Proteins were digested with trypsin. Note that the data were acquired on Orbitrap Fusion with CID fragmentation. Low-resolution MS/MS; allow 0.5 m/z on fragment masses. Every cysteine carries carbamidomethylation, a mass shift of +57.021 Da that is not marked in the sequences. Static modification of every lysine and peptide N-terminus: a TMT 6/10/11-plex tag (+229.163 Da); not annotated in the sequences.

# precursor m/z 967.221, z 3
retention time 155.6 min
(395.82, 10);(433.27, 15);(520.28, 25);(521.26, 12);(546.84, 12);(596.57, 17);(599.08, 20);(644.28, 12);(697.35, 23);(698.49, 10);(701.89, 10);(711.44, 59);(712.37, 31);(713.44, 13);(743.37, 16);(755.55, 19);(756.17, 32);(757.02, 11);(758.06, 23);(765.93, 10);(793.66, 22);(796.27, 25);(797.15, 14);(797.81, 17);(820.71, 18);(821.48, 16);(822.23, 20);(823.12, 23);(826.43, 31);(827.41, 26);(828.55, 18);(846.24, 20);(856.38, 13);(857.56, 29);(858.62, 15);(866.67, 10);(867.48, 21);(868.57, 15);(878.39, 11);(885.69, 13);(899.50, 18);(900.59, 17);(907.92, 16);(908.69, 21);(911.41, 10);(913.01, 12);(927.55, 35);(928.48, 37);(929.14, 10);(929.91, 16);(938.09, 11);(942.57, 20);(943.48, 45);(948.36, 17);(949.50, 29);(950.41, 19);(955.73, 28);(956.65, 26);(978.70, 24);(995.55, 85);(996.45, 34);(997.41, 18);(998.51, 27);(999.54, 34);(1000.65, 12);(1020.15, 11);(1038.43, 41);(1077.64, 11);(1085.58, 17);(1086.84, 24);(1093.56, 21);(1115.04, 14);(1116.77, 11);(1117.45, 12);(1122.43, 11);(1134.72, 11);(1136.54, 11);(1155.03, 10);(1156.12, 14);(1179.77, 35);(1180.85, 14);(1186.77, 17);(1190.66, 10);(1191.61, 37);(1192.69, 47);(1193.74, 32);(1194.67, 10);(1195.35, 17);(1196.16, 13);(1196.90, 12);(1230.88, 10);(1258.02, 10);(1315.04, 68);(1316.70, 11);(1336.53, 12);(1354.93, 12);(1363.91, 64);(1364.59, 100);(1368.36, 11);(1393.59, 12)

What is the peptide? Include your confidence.
ADPALVAQPVPLLAGATSATDPVQLVR, confident

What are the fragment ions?
711.44 → y6
826.43 → y7
927.55 → y8
998.51 → y9
1085.58 → y10
697.35 → b5
867.48 → b7
995.55 → b8
1191.61 → b10
758.06 → b13^2
793.66 → b14^2
822.23 → b15^2
857.56 → b16^2
907.92 → b17^2
698.49 → b5 13C
712.37 → y6 13C
868.57 → b7 13C
996.45 → b8 13C

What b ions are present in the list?
b5, b7, b8, b10, b13, b14, b15, b16 and b17.

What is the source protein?
MFS-type transporter (PAPYR_2293, A0ABQ8UQ13), residues 582 to 608.

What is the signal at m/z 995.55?
m/z 995.55 is assigned as b8, that is, the first 8 residues (ADPALVAQ), charge 1+.

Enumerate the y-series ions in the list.
y6, y7, y8, y9 and y10.